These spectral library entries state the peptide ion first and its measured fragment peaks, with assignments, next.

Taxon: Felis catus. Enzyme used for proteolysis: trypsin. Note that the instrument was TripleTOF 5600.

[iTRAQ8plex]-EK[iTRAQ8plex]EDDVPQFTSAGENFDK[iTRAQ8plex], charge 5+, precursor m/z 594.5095
    {102.055, 31} imm. E
    {103.054, 56}
    {131.082, 30} internal SA-CO
    {139.087, 35}
    {141.093, 41}
    {143.104, 99}
    {145.105, 107}
    {147.110, 41}
    {149.117, 32}
    {153.109, 52}
    {159.076, 82} internal SA
    {171.076, 56}
    {187.072, 86} internal GE
    {198.124, 60} internal PQ-CO
    {201.184, 343}
    {203.184, 106}
    {205.191, 107}
    {217.098, 37}
    {219.194, 201}
    {221.195, 76}
    {223.202, 79}
    {226.082, 31}
    {226.119, 270} internal PQ
    {231.113, 50}
    {234.125, 36}
    {245.092, 32}
    {300.134, 29}
    {301.116, 38} internal GEN
    {305.210, 102} cleaved tag
    {318.146, 31}
    {328.131, 63}
    {328.169, 33}
    {373.187, 59} internal PQF
    {433.780, 51} b2 2+
    {434.251, 167} b1
    {451.317, 458} y1
    {456.226, 42}
    {562.346, 32} internal K[iTRAQ8plex]E
    {566.342, 355} y2
    {612.827, 86}
    {713.410, 58} y3
    {775.422, 88} b8 2+
    {775.911, 33}
    {792.387, 49}
    {806.417, 44}
    {903.428, 34}
    {921.437, 135} y14-NH3 2+
    {921.461, 95}
    {995.598, 43} b3
    {1007.464, 71}
    {1020.508, 43}
    {1081.537, 34}
    {1110.620, 146} b4
    {1207.639, 46} b5-H2O
    {1225.639, 144}
    {1225.647, 999} b5
    {1225.685, 41}
    {1296.714, 46} a6
    {1324.675, 33}
    {1324.713, 333}
    {1324.725, 50} b6
    {1421.771, 43} b7
    {1521.831, 32}
    {1550.857, 30}
Conf.: firm

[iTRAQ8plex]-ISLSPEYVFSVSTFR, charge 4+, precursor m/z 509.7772
    {136.076, 999} imm. Y
    {141.092, 111}
    {143.106, 167}
    {145.102, 201}
    {157.098, 122}
    {158.092, 134} y1-NH3
    {159.116, 146}
    {166.965, 111}
    {173.131, 171} internal SL-CO
    {175.120, 412} y1
    {185.098, 114}
    {190.098, 133}
    {199.111, 506} internal PE-CO
    {201.124, 111} internal SL
    {219.198, 136}
    {221.128, 144}
    {227.104, 819} internal PE
    {235.150, 133}
    {288.162, 133}
    {296.131, 122}
    {305.157, 367} y2-NH3
    {305.208, 336}
    {305.215, 246} cleaved tag
    {314.133, 144}
    {316.169, 122}
    {318.156, 136}
    {322.191, 156} y2
    {390.167, 392} internal PEY
    {390.304, 137} a1
    {418.285, 280}
    {418.300, 835} b1
    {423.242, 203} y3
    {487.311, 491} b2-H2O
    {487.335, 257}
    {489.236, 145} internal PEYV
    {493.245, 122} y4-NH3
    {505.322, 347} b2
    {505.340, 246}
    {537.276, 111}
    {590.417, 114} a3
    {600.410, 181} b3-H2O
    {609.328, 189} y5
    {609.349, 259}
    {618.399, 290}
    {618.423, 133} b3
    {677.463, 114}
    {687.414, 144}
    {687.437, 167} b4-H2O
    {696.352, 561}
    {696.381, 270} y6
    {697.364, 156}
    {705.429, 122}
    {705.453, 222} b4
    {825.445, 192} y7-H2O
    {843.431, 390} y7
    {843.469, 157}
    {844.449, 179}
    {931.530, 312} b6
    {931.579, 133}
    {942.514, 156} y8
    {943.497, 117}
    {1105.547, 133}
    {1105.582, 156} y9
    {1234.600, 167} y10
Conf.: firm

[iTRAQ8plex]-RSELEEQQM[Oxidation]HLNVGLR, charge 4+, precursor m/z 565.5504
    {110.070, 999} imm. H
    {133.085, 282}
    {136.075, 192}
    {143.099, 220}
    {153.109, 192}
    {158.084, 220}
    {160.087, 220}
    {161.098, 180}
    {163.104, 419}
    {175.118, 387} y1
    {201.182, 616}
    {203.183, 275}
    {205.191, 165}
    {219.193, 357}
    {221.197, 165}
    {223.203, 289}
    {240.100, 165}
    {258.114, 193}
    {305.203, 220}
    {305.228, 165}
    {323.173, 192}
    {323.218, 337}
    {328.191, 193}
    {339.196, 180} b3 2+
    {345.229, 385}
    {347.192, 165}
    {419.251, 669}
    {441.267, 173}
    {444.278, 247}
    {451.321, 384}
    {524.295, 165}
    {532.284, 187}
    {533.302, 193}
    {541.315, 276}
    {548.351, 228} b2
    {549.550, 165} p-CH4SO 4+
    {558.332, 632} y5
    {558.351, 247}
    {580.350, 208}
    {588.829, 192}
    {632.349, 200}
    {660.355, 220} b3-NH3
    {671.406, 302}
    {671.433, 632}
    {677.386, 172} b3
    {717.411, 179}
    {734.377, 282}
    {747.445, 166}
    {808.474, 357} y7
    {848.451, 318}
    {891.522, 247} a5
    {901.502, 172} b5-H2O
    {919.499, 372}
    {919.510, 530} b5
    {955.379, 182}
    {982.656, 254}
    {984.629, 180}
    {986.648, 254}
    {1048.560, 502} b6
    {1048.597, 192}
    {1176.591, 439}
    {1193.632, 446}
    {1304.664, 557} b8
    {2260.193, 166}
Conf.: firm

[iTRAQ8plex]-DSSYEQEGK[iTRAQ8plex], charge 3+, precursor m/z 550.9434
    {102.055, 121} imm. E
    {136.074, 999} imm. Y
    {141.098, 136}
    {143.104, 199}
    {145.100, 117}
    {158.087, 156}
    {159.096, 117}
    {175.115, 329}
    {201.122, 156}
    {201.184, 223}
    {203.185, 183}
    {205.187, 249}
    {215.137, 132}
    {219.194, 288}
    {272.170, 130}
    {305.212, 209} cleaved tag
    {321.163, 190}
    {329.135, 124}
    {335.181, 157}
    {338.183, 164}
    {374.228, 177}
    {404.281, 183}
    {416.254, 137}
    {418.302, 124}
    {420.233, 131} b1
    {432.190, 124}
    {434.246, 118}
    {451.312, 223} y1
    {466.241, 130}
    {468.274, 177}
    {489.254, 173} b2-H2O
    {506.265, 177}
    {507.266, 620} b2
    {507.291, 210}
    {518.329, 248}
    {536.246, 130}
    {553.275, 676}
    {566.295, 167} a3
    {575.305, 118}
    {576.279, 171}
    {576.303, 294} b3-H2O
    {593.311, 156}
    {594.305, 606} b3
    {594.331, 122}
    {602.333, 222}
    {659.332, 235}
    {659.362, 195}
    {666.340, 195}
    {666.365, 536}
    {689.364, 170}
    {711.330, 130}
    {729.368, 197} a4
    {729.388, 156}
    {739.362, 134} b4-H2O
    {757.341, 130}
    {757.369, 235} b4
    {757.394, 143}
    {758.435, 174}
    {777.375, 144}
    {795.404, 504}
    {795.434, 170}
    {856.447, 160}
    {861.458, 160}
    {894.466, 138} y5
Conf.: good